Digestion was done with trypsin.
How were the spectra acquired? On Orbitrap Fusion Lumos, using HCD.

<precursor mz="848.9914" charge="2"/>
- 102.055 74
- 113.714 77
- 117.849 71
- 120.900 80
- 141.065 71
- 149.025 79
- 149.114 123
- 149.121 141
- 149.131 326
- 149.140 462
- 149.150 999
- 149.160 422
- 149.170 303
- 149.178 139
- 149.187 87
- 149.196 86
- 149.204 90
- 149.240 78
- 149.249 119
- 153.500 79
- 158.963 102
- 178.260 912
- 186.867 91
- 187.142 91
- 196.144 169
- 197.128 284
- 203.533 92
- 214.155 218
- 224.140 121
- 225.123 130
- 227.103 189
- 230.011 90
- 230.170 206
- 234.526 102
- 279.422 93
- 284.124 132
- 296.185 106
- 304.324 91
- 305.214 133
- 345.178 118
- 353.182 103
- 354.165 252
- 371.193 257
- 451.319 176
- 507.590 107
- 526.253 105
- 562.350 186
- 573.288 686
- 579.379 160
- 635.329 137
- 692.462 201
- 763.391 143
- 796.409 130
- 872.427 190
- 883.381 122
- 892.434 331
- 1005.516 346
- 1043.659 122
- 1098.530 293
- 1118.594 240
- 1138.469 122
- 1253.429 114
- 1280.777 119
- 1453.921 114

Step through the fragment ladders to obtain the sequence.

From precursor m/z 848.9914 and charge 2+, the neutral mass comes to 1695.968 Da.

The y series is read from the C-terminus and starts from water plus a proton (19.018):
y1 451.319: +432.301 = K(+304.21)
y2 579.379: +128.060 = Q
y3 692.462: +113.083 = L/I
The whole peptide (MH+) lies 1004.51 above the last y ion, matching a gap of unknown composition

b ions: N-terminus first, starting mass one proton (1.007):
b? 635.329: +634.322 = a gap of unknown composition
b? 763.391: +128.062 = Q
b? 892.434: +129.043 = E
b? 1005.516: +113.082 = L/I
b? 1118.594: +113.078 = L/I
Difference between MH+ less water and the last b ion: 560.37 = a gap, perhaps K(+304.21) + Q

Result: <gap 634.322>QELLQK[TMTpro], incomplete where a mass is shown. L is written for L/I.

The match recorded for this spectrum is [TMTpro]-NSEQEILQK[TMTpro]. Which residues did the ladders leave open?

[TMTpro]-NSE accounts for the 634.322 gap (calc. 634.325).
The whole peptide comes to 1695.965 Da, against 1695.968 measured.

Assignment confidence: 0.99
Ions assigned:
102.055: imm E
305.214: cleaved tag
451.319: y1+
562.350: y2-NH3+
579.379: y2+
635.329: b3+
692.462: y3+
763.391: b4+
892.434: b5+
1005.516: b6+
1118.594: b7+